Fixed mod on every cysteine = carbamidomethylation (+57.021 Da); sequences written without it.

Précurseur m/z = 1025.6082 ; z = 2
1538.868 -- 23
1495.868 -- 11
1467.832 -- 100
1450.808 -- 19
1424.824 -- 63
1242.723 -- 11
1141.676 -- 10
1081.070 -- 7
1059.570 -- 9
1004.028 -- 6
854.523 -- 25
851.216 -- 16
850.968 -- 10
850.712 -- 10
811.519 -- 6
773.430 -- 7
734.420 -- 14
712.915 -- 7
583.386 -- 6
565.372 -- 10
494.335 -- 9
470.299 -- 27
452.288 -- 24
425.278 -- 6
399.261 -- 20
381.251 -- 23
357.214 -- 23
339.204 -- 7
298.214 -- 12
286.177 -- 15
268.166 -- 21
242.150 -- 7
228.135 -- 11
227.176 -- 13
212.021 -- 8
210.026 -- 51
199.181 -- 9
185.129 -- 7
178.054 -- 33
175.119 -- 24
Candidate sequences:
1. IIATLAPGATSSLPLLQGK(+43.01)R | 35%
Measured neutral mass: 2049.202 Da
Matched peaks: y14 1467.832 | y7 854.523 | PLLQ internal 452.288 | y1 175.119 | ATLA internal 357.214 | b4-H2O 381.251 | y15 1538.868 | IAT-H2O internal 268.166 | b4 399.261 | y14-NH3 1450.808 | IAT internal 286.177 | y14^2 734.420 | b2 227.176 | b3 298.214 | y11 1242.723 | y10 1141.676 | b6-H2O 565.372 | a2 199.181 | b5-H2O 494.335 | LAPG internal 339.204 | LQ internal 242.150 | IA internal 185.129 | b6 583.386

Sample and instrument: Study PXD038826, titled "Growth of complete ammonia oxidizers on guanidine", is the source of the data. Origin (species): Candidatus Nitrospira inopinata. Digestion: trypsin. For these measurements the instrument was Q Exactive HF and fragmentation was done by HCD.